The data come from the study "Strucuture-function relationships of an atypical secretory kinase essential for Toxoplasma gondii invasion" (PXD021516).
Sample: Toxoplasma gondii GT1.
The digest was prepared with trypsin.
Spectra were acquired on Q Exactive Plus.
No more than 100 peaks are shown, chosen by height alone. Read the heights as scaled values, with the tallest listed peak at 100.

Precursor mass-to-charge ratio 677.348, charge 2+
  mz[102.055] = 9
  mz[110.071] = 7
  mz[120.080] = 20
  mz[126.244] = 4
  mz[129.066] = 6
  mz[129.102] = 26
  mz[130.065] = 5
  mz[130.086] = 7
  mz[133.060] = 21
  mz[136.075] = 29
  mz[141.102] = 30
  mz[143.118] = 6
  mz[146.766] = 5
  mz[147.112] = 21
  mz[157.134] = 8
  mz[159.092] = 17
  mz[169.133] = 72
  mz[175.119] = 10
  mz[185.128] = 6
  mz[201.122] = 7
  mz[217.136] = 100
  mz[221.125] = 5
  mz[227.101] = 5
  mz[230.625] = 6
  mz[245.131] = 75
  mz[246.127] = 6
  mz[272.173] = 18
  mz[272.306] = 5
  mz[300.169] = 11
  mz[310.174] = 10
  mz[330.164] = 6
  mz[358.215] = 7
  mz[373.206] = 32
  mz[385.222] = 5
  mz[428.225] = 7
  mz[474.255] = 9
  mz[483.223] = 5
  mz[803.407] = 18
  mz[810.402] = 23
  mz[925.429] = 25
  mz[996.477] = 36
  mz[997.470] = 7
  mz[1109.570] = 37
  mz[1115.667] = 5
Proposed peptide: LMLADGGSWLYK
Estimated probability: 99%
Also possible: none in contention
Modified residues: none | Chemical formula: C63H96N14O17S | Theoretical neutral mass: 1352.6799 Da | Share of listed intensity explained: 59% | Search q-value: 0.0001 | Protein match: Proteasome 26S regulatory subunit (TGGT1_313410, S7W860) | Location: 451-462 | Organism: Toxoplasma gondii | Observed mass: 1352.681 Da | Residues the ladder does not order: L1-M2, G6-L10
Ion assignments: 217.136 a2, 245.131 b2, 1109.570 y10, 996.477 y9, 136.075 imm(Y), 129.102 y1-H2O, 925.429 y8, 810.402 y7, 147.112 y1, 272.173 WL-CO internal, 159.092 imm(W), 300.169 WL internal, 310.174 y2, 157.134 LA-CO internal, 130.086 y1-NH3, 358.215 b3, 185.128 LA internal